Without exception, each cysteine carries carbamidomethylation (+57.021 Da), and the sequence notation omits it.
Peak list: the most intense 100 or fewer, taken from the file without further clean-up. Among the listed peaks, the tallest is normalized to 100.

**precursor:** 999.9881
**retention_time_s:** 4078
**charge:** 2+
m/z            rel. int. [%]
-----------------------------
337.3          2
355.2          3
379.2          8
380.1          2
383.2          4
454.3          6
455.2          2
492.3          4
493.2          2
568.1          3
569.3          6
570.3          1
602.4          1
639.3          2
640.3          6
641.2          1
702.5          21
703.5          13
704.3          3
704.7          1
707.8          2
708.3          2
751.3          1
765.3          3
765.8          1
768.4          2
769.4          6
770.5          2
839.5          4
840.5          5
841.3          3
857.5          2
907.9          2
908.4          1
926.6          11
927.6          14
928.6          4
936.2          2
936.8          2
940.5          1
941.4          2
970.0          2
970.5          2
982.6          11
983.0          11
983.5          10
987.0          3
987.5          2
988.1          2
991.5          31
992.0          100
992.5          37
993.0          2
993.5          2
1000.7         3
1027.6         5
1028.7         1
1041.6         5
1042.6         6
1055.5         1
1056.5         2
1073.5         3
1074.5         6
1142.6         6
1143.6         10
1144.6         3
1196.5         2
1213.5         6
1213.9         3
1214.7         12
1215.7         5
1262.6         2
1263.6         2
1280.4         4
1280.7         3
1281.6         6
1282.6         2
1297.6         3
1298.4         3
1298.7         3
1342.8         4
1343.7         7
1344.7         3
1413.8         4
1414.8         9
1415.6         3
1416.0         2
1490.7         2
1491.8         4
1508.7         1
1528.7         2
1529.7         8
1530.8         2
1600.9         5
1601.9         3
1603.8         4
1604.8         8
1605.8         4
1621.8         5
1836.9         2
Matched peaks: 379.2 y3+ +TMK, 492.3 y4+ +I, 702.5 y6+ +PI, 926.6 y8+ +SH, 1041.6 y9+ +D, 1342.8 y12+ +EAT, 1413.8 y13+ +A, 1073.5 b11+, 1297.6 b13+ +SH, 383.2 b4-NH3+, 454.3 b5-NH3+, 569.3 b6-NH3+, 639.3 b7-H2O+, 640.3 b7-NH3+, 768.4 b8-H2O+, 769.4 b8-NH3+, 840.5 b9-NH3+, 940.5 b10-H2O+, 1055.5 b11-H2O+, 1056.5 b11-NH3+, 1143.6 b12-NH3+, 1603.8 b16-NH3+, 380.1 y3+ isotope, 455.2 b5-NH3+ isotope, 493.2 y4+ isotope, 570.3 b6-NH3+ isotope, 641.2 b7-NH3+ isotope, 770.5 b8-NH3+ isotope, 841.3 b9-NH3+ isotope, 1144.6 b12-NH3+ isotope
Best candidate: QGTIADAEATDSHPIITMK (confidence 99%)
Modified residues: none
Molecular formula: C84H139N23O31S
Monoisotopic mass: 1997.9728 Da
Cleavages seen: 7 of 18
Precursor neutral mass: 1997.962 Da
Order not fixed by the main ion series: Q1-D6, E8-T10, S12-H13, P14-I15, T17-K19

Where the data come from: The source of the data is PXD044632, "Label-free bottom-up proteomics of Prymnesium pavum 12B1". Derived from Prymnesium parvum. Sample conditions: strain: 12B1; material: lyophilized cell pellet; extract: tryptic peptides (urea/SDS lysate). Digest: trypsin. Peptides were fragmented with CID and the spectra were recorded on Orbitrap Fusion. Fragment tolerance: 0.5 m/z.